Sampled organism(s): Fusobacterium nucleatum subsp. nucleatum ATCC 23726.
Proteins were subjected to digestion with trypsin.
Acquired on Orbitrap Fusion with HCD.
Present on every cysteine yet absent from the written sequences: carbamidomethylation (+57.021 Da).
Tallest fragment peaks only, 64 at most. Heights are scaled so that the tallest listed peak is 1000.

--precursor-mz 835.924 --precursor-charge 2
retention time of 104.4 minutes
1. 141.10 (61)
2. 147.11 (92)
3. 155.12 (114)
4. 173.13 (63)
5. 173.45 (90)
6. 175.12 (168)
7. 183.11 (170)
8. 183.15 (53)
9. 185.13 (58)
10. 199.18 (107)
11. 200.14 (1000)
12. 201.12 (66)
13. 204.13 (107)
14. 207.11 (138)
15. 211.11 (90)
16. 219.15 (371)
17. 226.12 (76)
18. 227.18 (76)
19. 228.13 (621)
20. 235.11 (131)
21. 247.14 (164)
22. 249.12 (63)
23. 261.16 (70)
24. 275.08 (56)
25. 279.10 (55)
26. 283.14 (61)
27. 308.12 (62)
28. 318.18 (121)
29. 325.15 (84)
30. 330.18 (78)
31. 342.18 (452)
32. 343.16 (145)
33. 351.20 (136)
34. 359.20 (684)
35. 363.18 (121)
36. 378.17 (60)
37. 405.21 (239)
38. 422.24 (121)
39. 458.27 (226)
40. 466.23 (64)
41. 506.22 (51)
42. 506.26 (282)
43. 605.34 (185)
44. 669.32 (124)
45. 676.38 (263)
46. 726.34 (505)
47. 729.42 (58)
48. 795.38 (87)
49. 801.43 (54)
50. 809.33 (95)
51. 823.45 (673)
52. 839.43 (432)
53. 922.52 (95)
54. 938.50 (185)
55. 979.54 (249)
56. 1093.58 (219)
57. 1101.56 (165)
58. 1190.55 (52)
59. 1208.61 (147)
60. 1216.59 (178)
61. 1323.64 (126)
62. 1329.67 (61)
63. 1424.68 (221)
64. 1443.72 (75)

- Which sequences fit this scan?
  1) NINLDYVLGYTSGNK [near certain]

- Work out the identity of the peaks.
  147.11 → y1
261.16 → y2
318.18 → y3
405.21 → y4
506.26 → y5
669.32 → y6
726.34 → y7
839.43 → y8
938.50 → y9
1101.56 → y10
1216.59 → y11
1329.67 → y12
1443.72 → y13
228.13 → b2
342.18 → b3
211.11 → b2-NH3
325.15 → b3-NH3
200.14 → a2
279.10 → DY internal
343.16 → NLD internal
378.17 → DYV internal
506.22 → NLDY internal
Another precursor seems to contribute: VFTDDNGVFAFVPSR/2 at m/z 835.91, with y1 175.12, b2 247.14, y3 359.20, y4 458.27, y5 605.34, y6 676.38, y7 823.45, y8 922.52, y9 979.54, y10 1093.58, y11 1208.61, y12 1323.64, y13 1424.68